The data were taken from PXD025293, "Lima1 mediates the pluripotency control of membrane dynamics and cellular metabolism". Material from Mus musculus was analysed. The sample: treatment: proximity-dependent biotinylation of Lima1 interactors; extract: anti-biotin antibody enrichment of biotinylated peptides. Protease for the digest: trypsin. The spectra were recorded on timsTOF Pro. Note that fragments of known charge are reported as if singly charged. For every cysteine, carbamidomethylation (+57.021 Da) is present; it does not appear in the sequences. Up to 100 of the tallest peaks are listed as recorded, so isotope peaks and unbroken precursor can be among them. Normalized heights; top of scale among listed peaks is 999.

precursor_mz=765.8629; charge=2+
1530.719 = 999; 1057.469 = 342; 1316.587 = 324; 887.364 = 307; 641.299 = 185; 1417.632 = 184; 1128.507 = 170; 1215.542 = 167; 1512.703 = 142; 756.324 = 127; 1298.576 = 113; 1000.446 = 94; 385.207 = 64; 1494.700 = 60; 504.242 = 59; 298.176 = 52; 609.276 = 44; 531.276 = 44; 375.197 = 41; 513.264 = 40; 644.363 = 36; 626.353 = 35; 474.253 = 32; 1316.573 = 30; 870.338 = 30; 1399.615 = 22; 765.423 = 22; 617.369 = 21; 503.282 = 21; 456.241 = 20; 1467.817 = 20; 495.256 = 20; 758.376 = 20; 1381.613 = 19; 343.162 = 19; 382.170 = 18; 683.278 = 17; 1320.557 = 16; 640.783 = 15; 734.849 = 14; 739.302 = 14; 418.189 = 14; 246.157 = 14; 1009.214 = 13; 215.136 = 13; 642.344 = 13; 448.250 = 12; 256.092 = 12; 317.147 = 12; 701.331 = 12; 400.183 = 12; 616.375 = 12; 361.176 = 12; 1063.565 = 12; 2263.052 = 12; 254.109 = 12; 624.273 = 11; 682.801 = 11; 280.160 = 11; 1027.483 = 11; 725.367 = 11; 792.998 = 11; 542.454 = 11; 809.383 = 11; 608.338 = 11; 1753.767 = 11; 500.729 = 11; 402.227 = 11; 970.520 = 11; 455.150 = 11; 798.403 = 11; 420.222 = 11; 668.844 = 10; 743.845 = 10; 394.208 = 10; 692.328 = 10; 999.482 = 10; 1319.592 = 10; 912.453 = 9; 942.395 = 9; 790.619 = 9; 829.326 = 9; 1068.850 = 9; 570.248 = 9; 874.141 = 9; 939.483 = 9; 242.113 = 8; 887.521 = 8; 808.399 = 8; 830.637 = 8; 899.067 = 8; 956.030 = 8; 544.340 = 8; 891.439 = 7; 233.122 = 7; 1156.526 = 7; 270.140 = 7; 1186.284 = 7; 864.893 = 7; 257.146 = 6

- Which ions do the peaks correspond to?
    246.157 y2
  375.197 y3
  504.242 y4
  641.299 y5
  756.324 y6
  887.364 y7
  1000.446 y8
  500.729 y8²⁺
  1057.469 y9
  1128.507 y10
  1215.542 y11
  1316.587 y12
  1417.632 y13
  215.136 b2
  474.253 b5
  531.276 b6
  644.363 b7
  1027.483 b10
  1156.526 b11
  624.273 y5-NH3
  739.302 y6-NH3
  870.338 y7-NH3
  1298.576 y12-H2O
  1399.615 y13-H2O
  298.176 b3-H2O
  385.207 b4-H2O
  456.241 b5-H2O
  513.264 b6-H2O
  626.353 b7-H2O
  503.282 a6
  1530.719 p
  317.147 internal TSAG

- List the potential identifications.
  1) LTTSAGIMDHEEAR (confidence 0.99)

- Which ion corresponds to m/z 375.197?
  For m/z 375.197, the assignment is y3: the last 3 residues (EAR), charge 1+.

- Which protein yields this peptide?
  Small ribosomal subunit protein uS8 (Rps15a, P62245), residues 104 to 117.